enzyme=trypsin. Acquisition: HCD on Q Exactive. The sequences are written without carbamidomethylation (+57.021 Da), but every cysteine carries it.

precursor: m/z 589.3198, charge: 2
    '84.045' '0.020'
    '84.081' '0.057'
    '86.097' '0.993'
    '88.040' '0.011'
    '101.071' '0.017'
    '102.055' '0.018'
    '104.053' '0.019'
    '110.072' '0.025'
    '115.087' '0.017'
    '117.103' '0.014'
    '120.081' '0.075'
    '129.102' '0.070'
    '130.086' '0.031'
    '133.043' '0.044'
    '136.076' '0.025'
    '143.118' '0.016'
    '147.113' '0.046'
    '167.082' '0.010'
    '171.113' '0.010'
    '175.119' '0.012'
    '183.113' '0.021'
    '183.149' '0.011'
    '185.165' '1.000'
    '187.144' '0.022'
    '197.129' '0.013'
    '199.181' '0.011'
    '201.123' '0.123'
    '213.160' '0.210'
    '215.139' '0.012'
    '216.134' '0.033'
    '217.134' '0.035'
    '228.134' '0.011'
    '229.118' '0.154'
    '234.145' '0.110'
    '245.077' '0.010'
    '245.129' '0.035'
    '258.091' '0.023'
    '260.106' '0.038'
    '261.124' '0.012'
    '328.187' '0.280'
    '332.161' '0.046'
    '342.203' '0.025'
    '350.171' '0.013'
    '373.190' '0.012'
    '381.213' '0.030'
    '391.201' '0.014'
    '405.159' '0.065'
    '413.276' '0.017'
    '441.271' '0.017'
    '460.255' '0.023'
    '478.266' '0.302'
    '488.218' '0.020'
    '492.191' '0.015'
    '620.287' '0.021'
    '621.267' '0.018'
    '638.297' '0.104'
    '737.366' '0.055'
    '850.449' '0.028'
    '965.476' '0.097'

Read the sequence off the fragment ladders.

Given a precursor m/z of 589.3198 and a charge of 2+, the neutral mass equals 1176.625 Da.

Take water plus a proton (19.018) as the start and read the y series from the C-terminus:
y1 147.113: +128.095 = K
y2 234.145: +87.032 = S
y3 381.213: +147.068 = F
y4 478.266: +97.053 = P
y5 638.297: +160.031 = C(+57.02)
y6 737.366: +99.069 = V
y7 850.449: +113.083 = L/I
y8 965.476: +115.027 = D
Remaining mass between the last y ion and MH+: 212.16 = tentatively L/I + V, order unknown

The b series goes from the N-terminus, and its starting value is a proton (1.007):
b2 213.160: +212.153 = tentatively L/I + V, order unknown
b3 328.187: +115.027 = D
b4 441.271: +113.084 = L/I

From these steps alone: [212.153 Da]DLVCPFSK. Leu and Ile weigh the same, so both are written L.

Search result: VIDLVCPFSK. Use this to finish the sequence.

212.153: VI, 212.152 by calculation
Whole peptide: calculated 1176.621 Da, measured 1176.625.

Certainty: near certain, 99%
Peak labels:
147.113,y1
234.145,y2
381.213,y3
478.266,y4
638.297,y5
737.366,y6
850.449,y7
965.476,y8
213.160,b2
328.187,b3
441.271,b4
129.102,y1-H2O
130.086,y1-NH3
216.134,y2-H2O
460.255,y4-H2O
620.287,y5-H2O
621.267,y5-NH3
185.165,a2
413.276,a4
201.123,internal-ID-CO
217.134,internal-PF-CO
229.118,internal-ID
245.129,internal-PF
258.091,internal-CP
260.106,internal-VC
332.161,internal-PFS
342.203,internal-IDL
373.190,internal-LVC
405.159,internal-CPF
488.218,internal-DLVC
492.191,internal-CPFS
84.081,imm(K-NH3)
86.097,imm(L/I)
88.040,imm(D)
120.081,imm(F)
133.043,imm(C(cam))